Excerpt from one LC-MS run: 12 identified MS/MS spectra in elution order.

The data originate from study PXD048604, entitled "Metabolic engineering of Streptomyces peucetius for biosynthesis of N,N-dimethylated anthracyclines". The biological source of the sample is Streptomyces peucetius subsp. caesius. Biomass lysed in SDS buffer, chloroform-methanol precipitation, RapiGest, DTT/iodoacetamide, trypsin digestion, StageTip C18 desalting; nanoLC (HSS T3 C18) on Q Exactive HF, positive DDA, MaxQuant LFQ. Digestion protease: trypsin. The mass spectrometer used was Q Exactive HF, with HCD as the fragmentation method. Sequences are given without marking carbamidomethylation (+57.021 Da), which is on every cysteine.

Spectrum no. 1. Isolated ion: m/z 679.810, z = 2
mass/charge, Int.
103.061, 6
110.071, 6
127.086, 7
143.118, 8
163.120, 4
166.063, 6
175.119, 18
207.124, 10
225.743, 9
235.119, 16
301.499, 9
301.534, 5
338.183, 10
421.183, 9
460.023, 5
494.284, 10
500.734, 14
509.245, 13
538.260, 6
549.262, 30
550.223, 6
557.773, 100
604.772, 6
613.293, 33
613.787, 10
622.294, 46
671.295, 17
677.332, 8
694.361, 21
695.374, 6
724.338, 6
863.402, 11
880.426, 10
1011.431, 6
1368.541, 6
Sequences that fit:
- DEPHADAERYR [near certain]
Molecular formula: C56H83N19O21
Cleavages seen: 9 of 10
Identified fragments:
557.773 y9^2
622.294 y10^2
613.293 y10-H2O^2
549.262 y9-NH3^2
694.361 y5
175.119 y1
671.295 precursor-NH3^2
235.119 int. PH
500.734 y8-NH3^2
509.245 y8^2
863.402 y7-NH3
338.183 y2
613.787 y10-NH3^2
494.284 y3
207.124 int. PH-CO
880.426 y7
421.183 int. PHAD
677.332 y5-NH3
110.071 imm. H
550.223 b5

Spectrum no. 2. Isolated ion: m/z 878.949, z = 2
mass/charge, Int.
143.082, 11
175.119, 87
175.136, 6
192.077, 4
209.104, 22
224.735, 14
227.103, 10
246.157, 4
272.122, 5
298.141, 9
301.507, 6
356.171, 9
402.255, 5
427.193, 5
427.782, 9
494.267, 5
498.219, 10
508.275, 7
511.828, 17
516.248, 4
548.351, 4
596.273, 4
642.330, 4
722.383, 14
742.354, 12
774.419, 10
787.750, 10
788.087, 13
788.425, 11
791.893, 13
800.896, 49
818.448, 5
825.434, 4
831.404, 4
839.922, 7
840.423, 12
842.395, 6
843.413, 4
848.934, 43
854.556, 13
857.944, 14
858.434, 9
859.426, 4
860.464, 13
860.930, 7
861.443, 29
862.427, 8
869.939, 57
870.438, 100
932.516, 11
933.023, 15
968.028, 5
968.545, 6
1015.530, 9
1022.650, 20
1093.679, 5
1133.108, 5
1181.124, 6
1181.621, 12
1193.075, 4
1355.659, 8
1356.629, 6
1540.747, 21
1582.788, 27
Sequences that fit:
- AHFASLDAQREEARR [very likely]
Molecular formula: C73H117N27O24
Cleavages seen: 6 of 14
Identified fragments:
870.438 precursor-NH3^2
175.119 y1
869.939 precursor-H2O^2
1582.788 b14
209.104 b2
791.893 b14^2
742.354 b7
356.171 b3
1015.530 y8
1355.659 b12
508.275 y8^2
402.255 y3
843.413 y14^2
642.330 y5-H2O

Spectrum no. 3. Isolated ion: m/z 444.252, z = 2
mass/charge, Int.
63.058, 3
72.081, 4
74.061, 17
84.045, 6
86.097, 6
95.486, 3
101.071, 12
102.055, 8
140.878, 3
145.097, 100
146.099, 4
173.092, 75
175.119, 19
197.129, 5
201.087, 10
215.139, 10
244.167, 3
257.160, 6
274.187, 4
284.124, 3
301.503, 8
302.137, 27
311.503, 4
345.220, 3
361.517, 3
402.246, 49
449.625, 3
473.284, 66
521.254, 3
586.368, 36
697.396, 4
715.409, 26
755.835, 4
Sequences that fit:
- TAELAGAVR [near certain]
Molecular formula: C37H66N12O13
Cleavages seen: 7 of 8
Identified fragments:
145.097 a2
173.092 b2
473.284 y5
402.246 y4
586.368 y6
302.137 b3
715.409 y7
175.119 y1
74.061 a1
201.087 int. AE
102.055 imm. E
86.097 imm. L/I
257.160 y2-NH3
84.045 imm. E-H2O
146.099 a2 isotope
72.081 imm. V
697.396 y7-H2O
274.187 y2
284.124 b3-H2O
345.220 y3

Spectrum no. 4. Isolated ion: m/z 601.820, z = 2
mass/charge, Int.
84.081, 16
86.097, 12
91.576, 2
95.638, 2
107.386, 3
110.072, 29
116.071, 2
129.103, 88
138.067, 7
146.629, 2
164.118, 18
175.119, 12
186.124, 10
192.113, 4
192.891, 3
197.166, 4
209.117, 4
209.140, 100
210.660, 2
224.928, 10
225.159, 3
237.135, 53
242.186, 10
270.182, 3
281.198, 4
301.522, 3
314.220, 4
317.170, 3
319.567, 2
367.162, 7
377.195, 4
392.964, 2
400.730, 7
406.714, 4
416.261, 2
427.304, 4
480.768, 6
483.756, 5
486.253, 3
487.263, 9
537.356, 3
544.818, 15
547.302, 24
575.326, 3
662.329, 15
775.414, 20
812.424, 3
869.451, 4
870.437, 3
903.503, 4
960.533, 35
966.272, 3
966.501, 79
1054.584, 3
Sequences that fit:
- HVPGPDLPTGGR [near certain]
Molecular formula: C52H83N17O16
Cleavages seen: 6 of 11
Identified fragments:
209.140 a2
966.501 y10
237.135 b2
110.072 imm. H
86.097 imm. L/I
175.119 y1
487.263 y5
367.162 int. PGPD
483.756 y10^2
406.714 y8^2
869.451 y9
812.424 y8
486.253 b10^2
Another precursor seems to contribute: LKGKLDGIAMR, 2+, precursor 601.36. Ions: b2 242.186, y3 377.195, b4 427.304, y5 547.302, y6 662.329, y7 775.414, y9 960.533

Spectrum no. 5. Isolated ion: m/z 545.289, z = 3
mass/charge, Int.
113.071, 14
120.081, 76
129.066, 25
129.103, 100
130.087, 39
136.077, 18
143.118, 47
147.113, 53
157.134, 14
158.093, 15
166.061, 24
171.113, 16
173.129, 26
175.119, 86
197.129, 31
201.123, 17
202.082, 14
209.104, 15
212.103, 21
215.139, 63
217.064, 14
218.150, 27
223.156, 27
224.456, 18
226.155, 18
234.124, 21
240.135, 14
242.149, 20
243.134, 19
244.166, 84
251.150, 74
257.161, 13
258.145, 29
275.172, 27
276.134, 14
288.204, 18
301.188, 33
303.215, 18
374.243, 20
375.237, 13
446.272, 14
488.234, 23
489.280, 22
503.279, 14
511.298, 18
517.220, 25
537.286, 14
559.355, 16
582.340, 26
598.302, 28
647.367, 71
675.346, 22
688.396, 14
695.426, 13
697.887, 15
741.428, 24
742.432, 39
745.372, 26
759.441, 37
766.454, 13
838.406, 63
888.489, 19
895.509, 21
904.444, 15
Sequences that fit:
- M(ox)NLNHLEAIAHVQK [very likely]
Molecular formula: C70H116N22O21S
Cleavages seen: 8 of 13
Identified fragments:
129.103 y1-H2O
147.113 y1
130.087 y1-NH3
258.145 y2-NH3
275.172 y2
582.340 y5
895.509 y8
374.243 y3
511.298 y4
257.161 y2-H2O
766.454 y7
695.426 y6

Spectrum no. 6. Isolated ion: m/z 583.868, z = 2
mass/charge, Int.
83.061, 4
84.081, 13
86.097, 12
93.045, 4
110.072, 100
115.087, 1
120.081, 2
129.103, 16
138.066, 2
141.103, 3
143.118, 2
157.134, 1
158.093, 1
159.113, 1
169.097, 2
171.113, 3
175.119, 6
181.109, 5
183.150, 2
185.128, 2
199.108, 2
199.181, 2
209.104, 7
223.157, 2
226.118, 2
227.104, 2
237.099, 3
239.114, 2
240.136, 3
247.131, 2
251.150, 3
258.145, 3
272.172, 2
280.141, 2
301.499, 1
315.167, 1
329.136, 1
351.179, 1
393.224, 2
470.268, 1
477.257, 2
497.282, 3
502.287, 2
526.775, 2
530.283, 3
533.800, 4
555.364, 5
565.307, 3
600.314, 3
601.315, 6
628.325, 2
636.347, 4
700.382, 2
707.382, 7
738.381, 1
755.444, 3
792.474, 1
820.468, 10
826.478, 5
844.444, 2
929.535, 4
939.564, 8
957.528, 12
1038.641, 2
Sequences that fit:
- KVLAAEPAVLR [very likely]
Molecular formula: C53H95N15O14
Cleavages seen: 6 of 10
Identified fragments:
84.081 imm. K-NH3
86.097 imm. L/I
939.564 y9
175.119 y1
555.364 y5
826.478 y8
755.444 y7
1038.641 y10
158.093 y1-NH3

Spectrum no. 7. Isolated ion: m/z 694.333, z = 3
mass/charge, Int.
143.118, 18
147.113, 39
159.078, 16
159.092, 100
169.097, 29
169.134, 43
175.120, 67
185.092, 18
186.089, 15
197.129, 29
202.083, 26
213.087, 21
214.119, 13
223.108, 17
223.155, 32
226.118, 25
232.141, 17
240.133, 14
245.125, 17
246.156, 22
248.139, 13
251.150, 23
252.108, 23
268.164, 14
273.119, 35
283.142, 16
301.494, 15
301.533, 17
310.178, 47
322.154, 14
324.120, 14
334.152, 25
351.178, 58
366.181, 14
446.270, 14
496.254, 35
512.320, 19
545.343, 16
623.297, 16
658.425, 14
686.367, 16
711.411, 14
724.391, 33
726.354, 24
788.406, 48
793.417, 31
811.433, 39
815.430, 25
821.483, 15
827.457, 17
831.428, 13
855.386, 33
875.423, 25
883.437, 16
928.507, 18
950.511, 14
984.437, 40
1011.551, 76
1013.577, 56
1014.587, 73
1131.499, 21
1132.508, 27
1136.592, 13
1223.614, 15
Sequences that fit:
- VNHIDKGWFEETEWYK [near certain]
Molecular formula: C98H133N23O28
Cleavages seen: 9 of 15
Identified fragments:
159.092 imm. W
351.178 b3
310.178 y2
984.437 y7
147.113 y1
496.254 y3
855.386 y6
1132.508 y8 isotope
334.152 b3-NH3
726.354 y5
1131.499 y8
623.297 y14^3
214.119 b2

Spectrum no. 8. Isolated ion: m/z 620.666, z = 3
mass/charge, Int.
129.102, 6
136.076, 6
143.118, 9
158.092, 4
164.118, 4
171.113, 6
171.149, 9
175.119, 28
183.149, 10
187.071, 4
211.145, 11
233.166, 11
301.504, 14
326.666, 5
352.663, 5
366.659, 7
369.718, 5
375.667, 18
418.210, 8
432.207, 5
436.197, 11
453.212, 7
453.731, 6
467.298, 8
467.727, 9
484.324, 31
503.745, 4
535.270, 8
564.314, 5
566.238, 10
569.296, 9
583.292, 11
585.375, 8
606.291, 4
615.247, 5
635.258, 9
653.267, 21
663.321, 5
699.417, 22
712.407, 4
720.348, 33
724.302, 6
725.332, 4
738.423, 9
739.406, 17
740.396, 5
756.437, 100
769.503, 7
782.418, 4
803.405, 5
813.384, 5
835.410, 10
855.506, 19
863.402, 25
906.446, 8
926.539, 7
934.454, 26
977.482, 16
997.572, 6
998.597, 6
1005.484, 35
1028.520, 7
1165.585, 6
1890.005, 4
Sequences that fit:
- MRYDSPLAAVGNTPLVR [near certain]
Molecular formula: C81H134N24O24S
Cleavages seen: 11 of 16
Identified fragments:
756.437 y7
1005.484 b9
484.324 y4
175.119 y1
934.454 b8
863.402 b7
699.417 y6
653.267 b5
855.506 y8
375.667 b6^2
739.406 y7-NH3
977.482 a9
211.145 int. PL
566.238 b4
835.410 a7
183.149 int. PL-CO
143.118 int. AV-CO
738.423 y7-H2O
467.727 b8^2
635.258 b5-H2O
467.298 y4-NH3
906.446 a8
585.375 y5
366.659 b6-H2O^2
926.539 y9
997.572 y10
171.113 int. AV
136.076 imm. Y
369.718 y7-H2O^2
432.207 b7^2
158.092 y1-NH3
Another precursor seems to contribute: FLDAGDRGPVHLLGNSLGGAVCTR, 4+, precursor 621.32. Ions: y3 436.197, y4 535.270, y6 663.321, y7 720.348, b10 1028.520

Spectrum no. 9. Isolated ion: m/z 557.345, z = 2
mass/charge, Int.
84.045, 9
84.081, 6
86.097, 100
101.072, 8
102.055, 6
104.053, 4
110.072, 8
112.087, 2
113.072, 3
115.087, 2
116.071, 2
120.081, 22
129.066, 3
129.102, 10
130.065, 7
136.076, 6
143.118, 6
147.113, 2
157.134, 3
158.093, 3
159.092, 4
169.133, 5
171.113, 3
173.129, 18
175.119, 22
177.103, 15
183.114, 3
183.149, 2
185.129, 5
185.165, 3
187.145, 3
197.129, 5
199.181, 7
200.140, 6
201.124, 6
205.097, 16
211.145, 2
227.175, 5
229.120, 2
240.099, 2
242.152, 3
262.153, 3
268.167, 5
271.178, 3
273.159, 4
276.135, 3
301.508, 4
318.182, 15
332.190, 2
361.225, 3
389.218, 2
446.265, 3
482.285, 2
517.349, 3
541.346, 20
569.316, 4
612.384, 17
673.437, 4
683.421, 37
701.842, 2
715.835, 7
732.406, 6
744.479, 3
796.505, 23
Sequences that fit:
- GFILAAPVAVR [near certain]
Molecular formula: C53H88N14O12
Cleavages seen: 6 of 10
Identified fragments:
86.097 imm. L/I
683.421 y7
796.505 y8
175.119 y1
120.081 imm. F
541.346 y5
612.384 y6
205.097 b2
177.103 a2
318.182 b3
199.181 int. IL-CO
143.118 int. VA-CO
185.129 int. LA
169.133 int. PV-CO
268.167 int. APV
227.175 int. IL
197.129 int. PV
158.093 y1-NH3
157.134 int. LA-CO
171.113 int. VA
271.178 y5^2
112.087 imm. R-NH3

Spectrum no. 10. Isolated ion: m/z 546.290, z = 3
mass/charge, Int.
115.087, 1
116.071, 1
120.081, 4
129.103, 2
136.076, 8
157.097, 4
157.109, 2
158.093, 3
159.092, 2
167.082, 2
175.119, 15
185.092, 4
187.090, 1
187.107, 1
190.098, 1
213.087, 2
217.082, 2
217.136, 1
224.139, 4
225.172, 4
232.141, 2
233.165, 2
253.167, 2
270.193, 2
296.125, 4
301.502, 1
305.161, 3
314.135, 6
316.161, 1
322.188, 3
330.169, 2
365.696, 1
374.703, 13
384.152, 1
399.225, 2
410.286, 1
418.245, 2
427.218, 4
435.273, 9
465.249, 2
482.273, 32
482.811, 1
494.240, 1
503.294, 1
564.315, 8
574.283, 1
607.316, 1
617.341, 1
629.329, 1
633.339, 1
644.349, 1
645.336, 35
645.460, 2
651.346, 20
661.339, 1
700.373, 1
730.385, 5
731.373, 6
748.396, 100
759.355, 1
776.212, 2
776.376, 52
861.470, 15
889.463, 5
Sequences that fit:
- RLPDYMIPSELFR [near certain]
Molecular formula: C75H117N19O20S
Cleavages seen: 10 of 12
Identified fragments:
748.396 y6
776.376 b6
645.336 b5
482.273 b4
651.346 y5
861.470 a7
175.119 y1
374.703 y6^2
435.273 y3
136.076 imm. Y
564.315 y4
314.135 int. PSE
731.373 y6-NH3
889.463 b7
730.385 y6-H2O
185.092 int. PS
157.097 int. PS-CO
120.081 imm. F
427.218 int. IPSE
296.125 int. PSE-H2O
305.161 y2-NH3
158.093 y1-NH3
322.188 y2
465.249 b4-NH3
253.167 b2-NH3
270.193 b2
217.082 int. SE
167.082 int. PS-H2O
157.109 y1-H2O
418.245 y3-NH3
213.087 int. PD
617.341 a5
633.339 y5-H2O
365.696 y6-H2O^2
759.355 b6-NH3

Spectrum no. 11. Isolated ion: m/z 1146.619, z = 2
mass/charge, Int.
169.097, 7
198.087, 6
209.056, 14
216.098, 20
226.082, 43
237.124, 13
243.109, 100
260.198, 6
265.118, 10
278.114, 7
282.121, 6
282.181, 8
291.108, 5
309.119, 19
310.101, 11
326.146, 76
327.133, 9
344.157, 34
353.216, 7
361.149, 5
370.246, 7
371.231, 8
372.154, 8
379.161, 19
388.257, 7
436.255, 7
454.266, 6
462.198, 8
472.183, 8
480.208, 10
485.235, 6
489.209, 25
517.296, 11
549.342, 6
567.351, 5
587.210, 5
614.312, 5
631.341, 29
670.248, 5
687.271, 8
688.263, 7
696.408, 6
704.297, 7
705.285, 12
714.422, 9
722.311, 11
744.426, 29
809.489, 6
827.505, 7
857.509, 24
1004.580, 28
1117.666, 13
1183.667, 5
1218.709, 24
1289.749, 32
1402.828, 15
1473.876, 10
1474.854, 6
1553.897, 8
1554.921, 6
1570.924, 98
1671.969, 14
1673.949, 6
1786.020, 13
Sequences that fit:
- NQTYNTPALATLFLLNEQLK [near certain]
Molecular formula: C104H166N26O32
Cleavages seen: 17 of 19
Identified fragments:
243.109 b2
1570.924 y14
326.146 b3-H2O
226.082 b2-NH3
344.157 b3
1289.749 y11
631.341 y5
744.426 y6
1004.580 y8
489.209 b4-H2O
1218.709 y10
857.509 y7
216.098 int. NT
379.161 int. TYN
1402.828 y12
1671.969 y15
237.124 int. TY-CO
1117.666 y9
1786.020 y16
705.285 b6-NH3
722.311 b6
517.296 y4
480.208 int. TYNT
265.118 int. TY
1473.876 y13
327.133 b3-NH3
371.231 y3-NH3
1553.897 y14-NH3
372.154 int. NEQ
282.181 int. PAL
704.297 b6-H2O
169.097 int. PA
278.114 int. YN
388.257 y3
353.216 int. PALA
370.246 y3-H2O
454.266 int. PALAT
485.235 int. LNEQ
260.198 y2
198.087 int. NT-H2O
361.149 int. TYN-H2O
567.351 int. PALATL
614.312 y5-NH3

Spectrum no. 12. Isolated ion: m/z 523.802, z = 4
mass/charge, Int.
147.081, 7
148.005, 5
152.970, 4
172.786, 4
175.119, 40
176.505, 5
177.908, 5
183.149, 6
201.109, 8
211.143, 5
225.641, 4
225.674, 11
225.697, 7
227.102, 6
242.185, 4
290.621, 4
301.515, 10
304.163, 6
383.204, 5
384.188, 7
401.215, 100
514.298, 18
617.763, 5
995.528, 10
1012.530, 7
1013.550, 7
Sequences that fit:
- KLSGFDTVFKALSALLPER [very likely]
Molecular formula: C97H158N24O27
Cleavages seen: 6 of 18
Identified fragments:
401.215 y3
175.119 y1
514.298 y4
995.528 b9
201.109 y3^2
384.188 y3-NH3
304.163 y2
183.149 int. LP-CO
227.102 int. PE
211.143 int. LP
383.204 y3-H2O
242.185 b2